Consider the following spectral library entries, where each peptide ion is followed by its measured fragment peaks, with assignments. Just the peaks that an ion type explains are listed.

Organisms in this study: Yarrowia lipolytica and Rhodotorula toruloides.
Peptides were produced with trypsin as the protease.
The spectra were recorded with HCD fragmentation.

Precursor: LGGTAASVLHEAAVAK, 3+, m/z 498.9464
110.0705, 5 immonium H
129.1016, 9 y1-H2O+
130.0855, 3 y1-NH3+
143.1171, 16 a2+
147.1120, 10 y1+
159.1109, 2 y3++
171.1119, 16 b2+
187.1073, 2 internal SV
198.0865, 3 internal GGT-H2O
200.1387, 11 a3+
216.0973, 4 internal GGT
218.1491, 12 y2+
228.1335, 10 b3+
311.1707, 4 b4-H2O+
317.2194, 4 y3+
329.1827, 3 b4+
419.7409, 3 y8++
459.2950, 3 y5+
492.9420, 9 precursor-H2O+++
512.7911, 9 y10++
548.3118, 16 y11++
583.8300, 24 y12++
588.3323, 7 y6+
634.3513, 9 y13++
653.8563, 7 y14-H2O++
662.8645, 45 y14++
682.3691, 23 y15-H2O++
691.3743, 100 y15++
725.3917, 22 y7+
838.4759, 17 y8+
937.5453, 7 y9+
1024.5767, 19 y10+
1095.6156, 9 y11+
Estimated confidence: 0.99

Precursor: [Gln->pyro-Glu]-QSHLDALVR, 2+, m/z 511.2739
110.0707, 21 immonium H
158.0924, 4 y1-NH3+
175.1184, 29 y1+
223.1551, 2 internal HL-CO
251.1496, 4 internal HL
257.1602, 6 y2-NH3+
274.1871, 8 y2+
308.1350, 16 a3+
318.1198, 10 b3-H2O+
336.1300, 82 b3+
387.2710, 12 y3+
412.2426, 40 y7++
413.2373, 3 internal LDAL
421.2191, 24 a4+
449.2141, 22 b4+
455.7589, 3 y8++
458.3084, 39 y4+
502.2694, 25 precursor-H2O++
556.3093, 2 y5-NH3+
564.2402, 27 b5+
573.3354, 100 y5+
635.2784, 19 b6+
686.4193, 68 y6+
748.3596, 14 b7+
847.4276, 5 b8+
Estimated confidence: 0.99